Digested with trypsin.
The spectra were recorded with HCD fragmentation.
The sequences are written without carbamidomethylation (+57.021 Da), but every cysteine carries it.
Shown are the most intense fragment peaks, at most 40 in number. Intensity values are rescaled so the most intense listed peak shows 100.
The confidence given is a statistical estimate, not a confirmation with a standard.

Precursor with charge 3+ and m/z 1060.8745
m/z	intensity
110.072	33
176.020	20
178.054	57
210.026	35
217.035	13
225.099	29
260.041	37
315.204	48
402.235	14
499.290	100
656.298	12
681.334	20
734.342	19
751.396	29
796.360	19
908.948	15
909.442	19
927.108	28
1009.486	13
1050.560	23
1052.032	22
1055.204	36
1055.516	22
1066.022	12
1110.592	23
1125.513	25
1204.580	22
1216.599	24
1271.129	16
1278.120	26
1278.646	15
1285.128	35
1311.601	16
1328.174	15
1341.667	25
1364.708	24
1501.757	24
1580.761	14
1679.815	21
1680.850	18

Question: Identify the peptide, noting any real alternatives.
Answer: {"RPTPNDDTLDEGVGLVHSNIATEHIPSPAK": "90%"}

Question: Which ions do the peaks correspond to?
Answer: 110.072 is imm H, 225.099 is internal-HS, 315.204 is y3, 402.235 is y4, 499.290 is y5, 656.298 is b12(2+), 681.334 is b6, 734.342 is b14(2+), 751.396 is y14(2+), 796.360 is b7, 908.948 is b17(2+), 909.442 is b17(2+) M+1, 1009.486 is b19(2+), 1050.560 is y10, 1055.204 is precursor-NH3(3+), 1066.022 is b20(2+), 1125.513 is b10, 1216.599 is b23(2+), 1285.128 is b24(2+), 1311.601 is b12, 1341.667 is b25(2+), 1364.708 is y13, 1580.761 is b15, 1679.815 is b16